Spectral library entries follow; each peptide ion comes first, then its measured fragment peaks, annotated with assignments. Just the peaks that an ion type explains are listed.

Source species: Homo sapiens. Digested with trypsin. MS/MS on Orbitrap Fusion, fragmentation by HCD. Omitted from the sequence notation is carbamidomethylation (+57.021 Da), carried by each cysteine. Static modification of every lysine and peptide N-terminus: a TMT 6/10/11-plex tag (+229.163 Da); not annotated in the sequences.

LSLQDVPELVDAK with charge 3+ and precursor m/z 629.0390
786.452   10000 = b5
230.169   7634 = cleaved tag
562.341   4825 = y3
447.311   4614 = y2
376.274   3607 = y1
885.520   2945 = b6
661.405   2848 = y4
774.492   1767 = y5
543.367   1684 = b3
343.252   1546 = b1
430.283   1508 = b2
340.185   1442 = PEL internal
671.419   1055 = b4
1111.615   824 = b8
315.257   741 = a1
Certainty: 0.99

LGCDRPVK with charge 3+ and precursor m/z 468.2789
230.170   10000 = cleaved tag
572.394   9089 = y3
376.275   8797 = y1
675.331   4585 = b4
364.751   3665 = y4++
416.218   3350 = b5++
475.343   2925 = y2
530.790   2188 = y7++
400.273   2027 = b2
286.701   1430 = y3++
343.251   1375 = b1
315.257   1305 = a1
814.402   1218 = b5-NH3
356.238   993 = y4-NH3++
532.304   704 = a3
462.607   539 = prec-NH3+++
133.042   520 = C(cam) immonium
Certainty: 0.99